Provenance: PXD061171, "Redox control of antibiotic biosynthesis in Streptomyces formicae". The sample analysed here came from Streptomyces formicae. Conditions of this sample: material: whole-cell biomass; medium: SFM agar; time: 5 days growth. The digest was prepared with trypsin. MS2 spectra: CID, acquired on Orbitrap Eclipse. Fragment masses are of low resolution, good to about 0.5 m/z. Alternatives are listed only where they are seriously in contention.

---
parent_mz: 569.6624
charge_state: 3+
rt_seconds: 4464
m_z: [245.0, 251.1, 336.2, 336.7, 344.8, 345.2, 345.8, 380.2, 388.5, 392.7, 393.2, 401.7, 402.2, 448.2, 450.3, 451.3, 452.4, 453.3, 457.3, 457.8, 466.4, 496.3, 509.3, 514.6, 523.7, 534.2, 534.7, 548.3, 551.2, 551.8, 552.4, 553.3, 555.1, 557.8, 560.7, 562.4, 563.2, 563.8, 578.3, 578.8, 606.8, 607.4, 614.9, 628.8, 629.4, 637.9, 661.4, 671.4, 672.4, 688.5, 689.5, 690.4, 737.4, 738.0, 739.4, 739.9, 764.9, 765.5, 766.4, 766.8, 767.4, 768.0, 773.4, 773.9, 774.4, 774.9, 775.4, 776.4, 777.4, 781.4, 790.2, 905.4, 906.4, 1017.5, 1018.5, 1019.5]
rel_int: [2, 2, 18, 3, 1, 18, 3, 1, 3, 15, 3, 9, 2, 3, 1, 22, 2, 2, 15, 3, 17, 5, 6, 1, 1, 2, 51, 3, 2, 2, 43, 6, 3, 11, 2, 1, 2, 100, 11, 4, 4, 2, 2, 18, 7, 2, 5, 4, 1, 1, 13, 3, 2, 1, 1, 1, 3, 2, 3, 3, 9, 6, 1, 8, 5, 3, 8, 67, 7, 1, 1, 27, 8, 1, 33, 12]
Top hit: [TMTpro]-GWLDELHTK[TMTpro]
Certainty: 99%
PTMs: a TMTpro tag on the N-terminus and a TMTpro tag on K9; Formula: C66[13C]14H125N15[15N]4O21; Calculated monoisotopic mass: 1705.9649 Da; Mass error: +0.3 ppm; Explained intensity: 68%; Backbone bonds with an ion: 7 of 8; Source protein: Methionine synthase (KY5_1460c, A0A291Q4M2); Taxon: Streptomyces formicae; Stretches of unproven order: G1-W2
Peak assignments: 563.8 is prec-H2O^3; 776.4 is b4; 552.4 is y2; 1018.5 is b6; 905.4 is b5; 451.3 is y1; 345.2 is y3^2; 628.8 is b8^2; 466.4 is y5^2; 392.7 is y4-H2O^2; 457.3 is y5-H2O^2; 689.5 is y3; 1019.5 is b6 isotope; 578.3 is b7^2; 401.7 is y4^2; 906.4 is b5 isotope; 777.4 is b4 isotope; 553.3 is y2 isotope; 661.4 is b3; 671.4 is y3-H2O; 690.4 is y3 isotope; 548.3 is b2; 452.4 is y1 isotope; 672.4 is y3-H2O isotope